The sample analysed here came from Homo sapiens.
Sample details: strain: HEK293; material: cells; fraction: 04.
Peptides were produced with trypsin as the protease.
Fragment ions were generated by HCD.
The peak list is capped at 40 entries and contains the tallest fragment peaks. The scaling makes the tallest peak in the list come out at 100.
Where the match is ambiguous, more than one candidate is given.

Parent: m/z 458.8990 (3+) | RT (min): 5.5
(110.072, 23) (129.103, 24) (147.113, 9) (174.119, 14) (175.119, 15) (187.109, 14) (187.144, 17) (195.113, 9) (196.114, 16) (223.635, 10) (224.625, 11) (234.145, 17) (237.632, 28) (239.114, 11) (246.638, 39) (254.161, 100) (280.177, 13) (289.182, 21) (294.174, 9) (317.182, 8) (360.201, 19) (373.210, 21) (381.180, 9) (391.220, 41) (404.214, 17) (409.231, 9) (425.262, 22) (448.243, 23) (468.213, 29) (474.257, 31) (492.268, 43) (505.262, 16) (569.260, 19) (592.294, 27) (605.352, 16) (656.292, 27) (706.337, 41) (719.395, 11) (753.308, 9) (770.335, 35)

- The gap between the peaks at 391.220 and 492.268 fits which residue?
  The difference is 101.048, which corresponds to threonine (T), residue mass 101.048.

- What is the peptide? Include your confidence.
  1. RPHTLNSTSM[+15.9949]SK - almost certain

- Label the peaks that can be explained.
  H immonium (110.072); y1-H2O+ (129.103); y1+ (147.113); b3-H2O++ (187.109); b3++ (196.114); y2+ (234.145); b4-H2O++ (237.632); HT internal (239.114); b4++ (246.638); b2+ (254.161); b5-H2O++ (294.174); y3-CH4SO+ (317.182); b6++ (360.201); b3-H2O+ (373.210); y3+ (381.180); b3+ (391.220); y4-CH4SO+ (404.214); y4+ (468.213); b4-H2O+ (474.257); b4+ (492.268); y5-CH4SO+ (505.262); y5+ (569.260); y6-CH4SO+ (592.294); b5+ (605.352); y6+ (656.292); y7-CH4SO+ (706.337); b6+ (719.395); y7-NH3+ (753.308); y7+ (770.335)